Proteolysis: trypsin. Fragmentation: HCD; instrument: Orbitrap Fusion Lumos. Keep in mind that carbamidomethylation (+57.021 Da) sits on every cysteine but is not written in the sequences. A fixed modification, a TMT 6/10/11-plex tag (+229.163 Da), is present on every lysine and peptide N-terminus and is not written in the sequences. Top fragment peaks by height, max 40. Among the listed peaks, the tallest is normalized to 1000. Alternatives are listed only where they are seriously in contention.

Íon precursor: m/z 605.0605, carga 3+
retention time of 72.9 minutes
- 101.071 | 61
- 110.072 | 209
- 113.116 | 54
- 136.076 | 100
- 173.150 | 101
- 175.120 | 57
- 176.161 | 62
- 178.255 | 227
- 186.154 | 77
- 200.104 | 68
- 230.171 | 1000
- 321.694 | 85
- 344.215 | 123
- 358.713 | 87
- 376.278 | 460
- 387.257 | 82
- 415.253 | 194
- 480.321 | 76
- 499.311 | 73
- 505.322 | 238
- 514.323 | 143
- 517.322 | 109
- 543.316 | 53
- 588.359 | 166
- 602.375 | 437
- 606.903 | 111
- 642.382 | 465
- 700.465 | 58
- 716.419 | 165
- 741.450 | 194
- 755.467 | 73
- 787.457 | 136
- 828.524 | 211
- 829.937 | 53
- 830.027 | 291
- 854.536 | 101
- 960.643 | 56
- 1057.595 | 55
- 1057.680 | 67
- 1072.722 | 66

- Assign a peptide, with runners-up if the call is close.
  NAVQVIKPEK - 99%

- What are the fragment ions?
  101.071	immonium Q
230.171	intact tag
344.215	b1
376.278	y1
387.257	a2
415.253	b2
480.321	y4++
505.322	y2
514.323	b3
602.375	y3
642.382	b4
741.450	b5
854.536	b6
1072.722	y5

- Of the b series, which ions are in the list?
  b1, b2, b3, b4, b5 and b6.

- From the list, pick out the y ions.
  y1, y2, y3, y4 and y5.

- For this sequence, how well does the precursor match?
  The error is +8.5 ppm relative to the theoretical m/z of 605.0553.